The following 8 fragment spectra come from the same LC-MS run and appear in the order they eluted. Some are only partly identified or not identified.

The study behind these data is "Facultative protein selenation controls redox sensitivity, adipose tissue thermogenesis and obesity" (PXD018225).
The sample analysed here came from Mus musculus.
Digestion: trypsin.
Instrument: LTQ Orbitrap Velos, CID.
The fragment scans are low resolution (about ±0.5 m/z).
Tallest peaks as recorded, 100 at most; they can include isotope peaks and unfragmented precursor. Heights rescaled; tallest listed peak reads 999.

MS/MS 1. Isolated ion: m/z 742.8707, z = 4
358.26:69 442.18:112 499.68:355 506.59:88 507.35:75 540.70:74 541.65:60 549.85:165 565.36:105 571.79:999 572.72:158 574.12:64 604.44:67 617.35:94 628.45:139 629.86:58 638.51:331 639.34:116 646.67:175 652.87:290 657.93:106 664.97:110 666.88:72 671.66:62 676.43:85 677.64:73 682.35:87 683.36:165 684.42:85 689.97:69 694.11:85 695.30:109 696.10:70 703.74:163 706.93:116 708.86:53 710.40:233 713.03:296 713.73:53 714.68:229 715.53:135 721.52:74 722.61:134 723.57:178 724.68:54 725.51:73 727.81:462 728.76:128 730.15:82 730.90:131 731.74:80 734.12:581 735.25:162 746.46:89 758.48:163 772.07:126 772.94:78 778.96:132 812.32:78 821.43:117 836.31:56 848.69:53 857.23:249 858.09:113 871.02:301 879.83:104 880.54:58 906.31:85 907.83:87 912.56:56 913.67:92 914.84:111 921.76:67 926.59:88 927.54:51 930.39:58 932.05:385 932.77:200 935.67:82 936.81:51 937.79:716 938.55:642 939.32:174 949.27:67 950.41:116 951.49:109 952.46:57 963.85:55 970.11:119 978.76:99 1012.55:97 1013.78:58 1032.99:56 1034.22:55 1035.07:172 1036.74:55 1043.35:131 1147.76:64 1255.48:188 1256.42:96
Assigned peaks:
695.30: y3
499.68: y10³⁺
857.23: y12²⁺
571.79: y12³⁺
914.84: y13²⁺
978.76: y14²⁺
652.87: y14³⁺
1043.35: y15²⁺
358.26: b1
617.35: b3
746.46: b4
442.18: b5²⁺
1012.55: b6
1255.48: b8
628.45: b8²⁺
935.67: b13²⁺
932.05: b19³⁺
727.81: b10-H2O²⁺ or b10-NH3²⁺
871.02: b12²⁺ or y19³⁺
1256.42: b8 13C
Leading candidate: (tmt)-QMQEHEQDSELREQMSGYK(tmt)R picked at isotope +1 0.98
Monoisotopic mass: 2966.4380 Da
Cleavages seen: 11 of 19
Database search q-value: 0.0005

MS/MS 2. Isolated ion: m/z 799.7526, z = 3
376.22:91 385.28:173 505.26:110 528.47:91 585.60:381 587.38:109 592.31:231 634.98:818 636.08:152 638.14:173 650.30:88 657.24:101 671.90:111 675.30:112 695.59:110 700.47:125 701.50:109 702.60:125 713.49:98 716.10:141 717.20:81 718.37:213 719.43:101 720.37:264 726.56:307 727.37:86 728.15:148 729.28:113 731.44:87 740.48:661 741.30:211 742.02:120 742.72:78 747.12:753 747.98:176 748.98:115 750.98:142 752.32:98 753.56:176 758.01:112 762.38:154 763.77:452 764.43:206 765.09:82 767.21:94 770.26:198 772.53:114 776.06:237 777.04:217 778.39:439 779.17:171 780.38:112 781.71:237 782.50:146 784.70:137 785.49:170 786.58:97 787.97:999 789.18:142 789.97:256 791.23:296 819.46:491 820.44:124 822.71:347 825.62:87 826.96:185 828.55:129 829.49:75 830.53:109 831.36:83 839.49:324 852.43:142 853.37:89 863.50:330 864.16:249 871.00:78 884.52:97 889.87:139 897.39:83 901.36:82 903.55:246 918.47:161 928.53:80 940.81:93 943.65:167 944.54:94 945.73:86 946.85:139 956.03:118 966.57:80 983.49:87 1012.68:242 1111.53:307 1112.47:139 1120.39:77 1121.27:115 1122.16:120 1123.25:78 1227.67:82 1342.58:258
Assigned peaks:
376.22: y1
505.26: y2
592.31: y3
720.37: y4
819.46: y5
918.47: y6
528.47: y7²⁺
650.30: b4
966.57: b8
1227.67: b10
1342.58: b11
671.90: b11²⁺
740.48: b12²⁺
789.97: b13²⁺
839.49: b14²⁺
903.55: b15²⁺
946.85: b16²⁺
820.44: y5 13C
Leading candidate: (tmt)-AAMFTAGSNFN(deam)HVVQSEK(tmt) 0.80; or (tmt)-AAMFTAGSN(deam)FNHVVQSEK(tmt) 0.15

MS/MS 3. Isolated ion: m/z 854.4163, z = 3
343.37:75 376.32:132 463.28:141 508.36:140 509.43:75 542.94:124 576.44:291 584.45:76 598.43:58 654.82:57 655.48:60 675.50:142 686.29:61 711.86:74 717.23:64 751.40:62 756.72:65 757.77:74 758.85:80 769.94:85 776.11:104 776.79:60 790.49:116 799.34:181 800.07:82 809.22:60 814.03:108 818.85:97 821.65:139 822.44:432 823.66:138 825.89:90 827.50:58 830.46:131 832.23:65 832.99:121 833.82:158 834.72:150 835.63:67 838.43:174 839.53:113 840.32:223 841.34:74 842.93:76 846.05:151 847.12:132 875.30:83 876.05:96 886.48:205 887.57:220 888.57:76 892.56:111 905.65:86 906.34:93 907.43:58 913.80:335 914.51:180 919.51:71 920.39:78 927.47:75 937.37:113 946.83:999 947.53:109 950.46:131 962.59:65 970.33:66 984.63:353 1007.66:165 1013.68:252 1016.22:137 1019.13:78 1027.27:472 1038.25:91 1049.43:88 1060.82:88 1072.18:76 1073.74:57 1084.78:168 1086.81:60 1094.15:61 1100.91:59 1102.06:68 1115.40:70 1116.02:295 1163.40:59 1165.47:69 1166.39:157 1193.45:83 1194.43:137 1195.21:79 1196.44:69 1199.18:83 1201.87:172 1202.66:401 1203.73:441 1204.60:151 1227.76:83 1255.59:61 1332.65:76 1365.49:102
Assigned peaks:
920.39: y8
1049.43: y9
840.32: y12²⁺
906.34: y13²⁺
1027.27: y15²⁺
508.36: b2
751.40: b4
821.65: b9²⁺
950.46: b11²⁺
1016.22: b12²⁺
1116.02: b14²⁺
1165.47: b15²⁺
1194.43: b16²⁺
Leading candidate: (tmt)-YDNEMK(tmt)SWEEQ(deam)MAEVGR 0.30; or (tmt)-YDNEMK(tmt)SWEEQMAEVGR picked at isotope +1 0.15; or (tmt)-YDN(deam)EMK(tmt)SWEEQMAEVGR 0.15

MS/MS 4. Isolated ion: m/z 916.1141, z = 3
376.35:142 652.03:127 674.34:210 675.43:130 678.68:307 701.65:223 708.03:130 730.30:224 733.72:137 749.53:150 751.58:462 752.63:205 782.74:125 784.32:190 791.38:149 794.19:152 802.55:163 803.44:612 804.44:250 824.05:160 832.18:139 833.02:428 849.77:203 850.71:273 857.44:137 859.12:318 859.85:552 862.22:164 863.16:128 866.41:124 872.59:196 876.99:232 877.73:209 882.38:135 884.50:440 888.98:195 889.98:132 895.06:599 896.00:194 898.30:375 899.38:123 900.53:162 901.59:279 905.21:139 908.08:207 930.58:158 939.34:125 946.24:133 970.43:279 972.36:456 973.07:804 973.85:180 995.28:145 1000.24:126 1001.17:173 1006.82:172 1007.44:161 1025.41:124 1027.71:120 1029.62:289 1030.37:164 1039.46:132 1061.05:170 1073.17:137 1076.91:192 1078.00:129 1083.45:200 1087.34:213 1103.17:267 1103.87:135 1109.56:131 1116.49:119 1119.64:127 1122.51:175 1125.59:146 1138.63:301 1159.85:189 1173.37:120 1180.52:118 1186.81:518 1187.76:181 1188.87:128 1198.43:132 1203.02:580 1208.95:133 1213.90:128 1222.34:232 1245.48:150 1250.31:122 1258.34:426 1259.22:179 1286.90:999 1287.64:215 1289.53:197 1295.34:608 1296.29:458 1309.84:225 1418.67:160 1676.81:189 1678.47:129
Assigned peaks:
970.43: y9
1083.45: y10
1198.43: y11
751.58: y13²⁺
859.85: y15²⁺
972.36: y17²⁺
1203.02: y21²⁺
674.34: b4
803.44: b5
900.53: b6
1029.62: b7
1116.49: b8
1245.48: b9
888.98: b13²⁺
1186.81: b19²⁺
1222.34: b20²⁺
1286.90: b21²⁺
804.44: b5 13C
Leading candidate: (tmt)-LSLMEPESEFRDIDNPSAE(-h2o)AER 0.35; or (tmt)-LSLMEPESEFRDIDNPS(-h2o)AEAER 0.25; or (tmt)-LSLMEPESEFRDID(-h2o)NPSAEAER 0.20

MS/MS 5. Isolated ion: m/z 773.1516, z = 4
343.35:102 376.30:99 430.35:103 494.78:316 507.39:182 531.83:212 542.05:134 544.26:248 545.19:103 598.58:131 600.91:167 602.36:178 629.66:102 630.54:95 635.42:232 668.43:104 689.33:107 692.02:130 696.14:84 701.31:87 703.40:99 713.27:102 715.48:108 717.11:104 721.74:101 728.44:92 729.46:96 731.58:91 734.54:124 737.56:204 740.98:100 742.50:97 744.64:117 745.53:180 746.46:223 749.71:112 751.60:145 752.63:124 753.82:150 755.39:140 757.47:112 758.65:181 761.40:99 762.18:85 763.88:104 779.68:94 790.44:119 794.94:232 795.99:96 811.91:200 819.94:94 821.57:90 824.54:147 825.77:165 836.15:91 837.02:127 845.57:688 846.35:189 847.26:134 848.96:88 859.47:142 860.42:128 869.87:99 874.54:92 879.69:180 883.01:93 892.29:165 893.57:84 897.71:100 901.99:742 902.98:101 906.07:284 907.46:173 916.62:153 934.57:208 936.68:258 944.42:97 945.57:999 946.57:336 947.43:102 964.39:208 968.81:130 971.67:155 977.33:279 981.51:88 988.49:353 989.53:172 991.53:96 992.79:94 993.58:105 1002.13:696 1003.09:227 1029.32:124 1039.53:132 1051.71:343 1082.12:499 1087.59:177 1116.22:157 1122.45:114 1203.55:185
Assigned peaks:
713.27: y5
794.94: y13²⁺
845.57: y14²⁺
901.99: y15²⁺
945.57: y16²⁺
1002.13: y17²⁺
1051.71: y18²⁺
1116.22: y19²⁺
689.33: b5
746.46: b6
859.47: b7
988.49: b8
494.78: b8²⁺
1087.59: b9
751.60: b13²⁺
916.62: b16²⁺
989.53: b8 13C
Leading candidate: (tmt)-GLTMGGLEVISITDNTPVPHN(deam)GC(nem)RPR 0.95
Monoisotopic mass: 3088.5637 Da
Cleavages seen: 11 of 25

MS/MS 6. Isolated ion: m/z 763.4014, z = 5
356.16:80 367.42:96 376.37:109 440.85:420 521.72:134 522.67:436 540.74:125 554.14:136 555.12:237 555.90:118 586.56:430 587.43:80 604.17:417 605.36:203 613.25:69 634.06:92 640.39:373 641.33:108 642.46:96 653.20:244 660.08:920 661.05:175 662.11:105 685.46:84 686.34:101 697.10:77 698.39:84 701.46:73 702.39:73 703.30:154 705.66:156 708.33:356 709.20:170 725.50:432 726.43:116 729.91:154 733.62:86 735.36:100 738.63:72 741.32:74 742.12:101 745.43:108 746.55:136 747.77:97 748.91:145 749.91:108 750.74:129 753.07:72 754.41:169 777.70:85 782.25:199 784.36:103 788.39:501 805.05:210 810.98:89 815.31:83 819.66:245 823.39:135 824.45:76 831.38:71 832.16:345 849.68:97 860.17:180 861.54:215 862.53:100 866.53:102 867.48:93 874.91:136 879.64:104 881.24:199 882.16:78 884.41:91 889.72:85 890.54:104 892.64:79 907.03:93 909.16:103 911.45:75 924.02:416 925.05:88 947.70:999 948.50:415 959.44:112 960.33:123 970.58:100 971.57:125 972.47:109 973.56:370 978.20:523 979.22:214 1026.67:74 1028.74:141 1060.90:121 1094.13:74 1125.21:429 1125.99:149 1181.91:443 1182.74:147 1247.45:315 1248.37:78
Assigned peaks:
376.37: y1
733.62: y2
440.85: y3²⁺
522.67: y4²⁺
586.56: y5²⁺
660.08: y6²⁺
725.50: y7²⁺
640.39: y11³⁺
805.05: b9²⁺
861.54: b10²⁺
947.70: b12²⁺
1125.21: b15²⁺
1181.91: b16²⁺
1247.45: b17²⁺
1026.67: y4-NH3
702.39: a4
959.44: b6 or y11²⁺
Leading candidate: (tmt)-SQGC(nem)NDEYK(tmt)LGDPEELMFQYFK(tmt)K(tmt) picked at isotope +2 0.85; or (tmt)-SQGC(nem)N(deam)DEYK(tmt)LGDPEELMFQYFK(tmt)K(tmt) picked at isotope +1 0.10
Monoisotopic mass: 3809.9456 Da
Cleavages seen: 11 of 22
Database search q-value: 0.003

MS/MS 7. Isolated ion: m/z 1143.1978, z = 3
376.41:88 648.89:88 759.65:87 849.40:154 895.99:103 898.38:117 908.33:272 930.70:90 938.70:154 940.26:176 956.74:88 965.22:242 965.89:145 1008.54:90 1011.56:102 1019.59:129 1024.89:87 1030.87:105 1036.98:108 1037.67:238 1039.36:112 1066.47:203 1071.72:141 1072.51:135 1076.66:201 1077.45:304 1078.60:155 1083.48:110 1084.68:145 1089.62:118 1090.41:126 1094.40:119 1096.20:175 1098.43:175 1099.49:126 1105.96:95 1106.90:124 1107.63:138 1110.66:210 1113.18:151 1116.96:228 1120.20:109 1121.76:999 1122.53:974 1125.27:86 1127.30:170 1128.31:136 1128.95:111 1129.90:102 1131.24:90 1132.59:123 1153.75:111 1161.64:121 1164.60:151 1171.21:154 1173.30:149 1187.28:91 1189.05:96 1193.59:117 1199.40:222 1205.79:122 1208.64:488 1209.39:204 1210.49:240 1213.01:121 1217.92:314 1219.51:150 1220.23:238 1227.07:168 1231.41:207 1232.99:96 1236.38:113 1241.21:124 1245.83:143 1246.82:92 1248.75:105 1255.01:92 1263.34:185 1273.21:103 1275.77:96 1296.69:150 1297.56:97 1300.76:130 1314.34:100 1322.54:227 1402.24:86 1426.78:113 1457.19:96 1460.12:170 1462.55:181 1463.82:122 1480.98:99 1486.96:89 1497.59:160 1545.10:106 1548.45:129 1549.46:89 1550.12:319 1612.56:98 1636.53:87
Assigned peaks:
898.38: y7
1011.56: y8
1296.69: y10
1497.59: y12
1612.56: y13
849.40: b5
1077.45: b7
1094.40: b18²⁺
1208.64: b19²⁺ or b8
1078.60: b7 13C
1297.56: y10 13C
Leading candidate: (tmt)-MTEEEVEMLVAGHEDSNGC(nem)INYEAFVR picked at isotope +1 0.75

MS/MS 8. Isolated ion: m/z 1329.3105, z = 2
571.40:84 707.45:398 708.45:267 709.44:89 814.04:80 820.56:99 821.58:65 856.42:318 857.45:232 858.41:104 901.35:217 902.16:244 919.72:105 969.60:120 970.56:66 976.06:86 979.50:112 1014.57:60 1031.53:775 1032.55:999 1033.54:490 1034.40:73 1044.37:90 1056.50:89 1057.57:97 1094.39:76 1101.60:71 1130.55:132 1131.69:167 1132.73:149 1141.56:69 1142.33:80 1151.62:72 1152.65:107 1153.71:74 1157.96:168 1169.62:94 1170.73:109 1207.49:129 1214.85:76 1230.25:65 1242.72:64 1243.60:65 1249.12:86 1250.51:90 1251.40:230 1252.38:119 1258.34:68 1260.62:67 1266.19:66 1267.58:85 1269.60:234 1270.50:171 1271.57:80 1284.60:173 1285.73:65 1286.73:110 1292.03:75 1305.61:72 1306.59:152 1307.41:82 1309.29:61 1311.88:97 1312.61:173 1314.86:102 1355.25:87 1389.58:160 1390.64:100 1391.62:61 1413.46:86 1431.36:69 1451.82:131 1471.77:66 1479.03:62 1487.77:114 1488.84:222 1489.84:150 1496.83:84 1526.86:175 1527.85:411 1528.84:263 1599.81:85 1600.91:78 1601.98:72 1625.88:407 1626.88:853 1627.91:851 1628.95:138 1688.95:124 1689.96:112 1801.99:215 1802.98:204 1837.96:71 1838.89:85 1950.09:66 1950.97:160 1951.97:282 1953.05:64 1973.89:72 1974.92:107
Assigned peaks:
707.45: y4
820.56: y5
1032.55: y7
1131.69: y8
1488.84: y9
1688.95: y11
1801.99: y12
1101.60: y16²⁺
571.40: b3
856.42: b6
969.60: b7
1056.50: b8
1169.62: b9
1526.86: b10
1625.88: b11
1837.96: b13
1950.97: b14
976.06: b14²⁺
1014.57: y7-H2O
1471.77: y9-NH3
1151.62: b9-H2O
1152.65: b9-NH3
821.58: y5 13C
970.56: b7 13C
1033.54: y7 13C
1132.73: y8 13C
1153.71: b9-NH3 13C
1489.84: y9 13C
1689.96: y11 13C
1802.98: y12 13C
1838.89: b13 13C
Leading candidate: (tmt)-NINIGDISIK(tmt)VPN(deam)LPSFK(tmt) 0.90
Monoisotopic mass: 2656.5772 Da
Cleavages seen: 10 of 17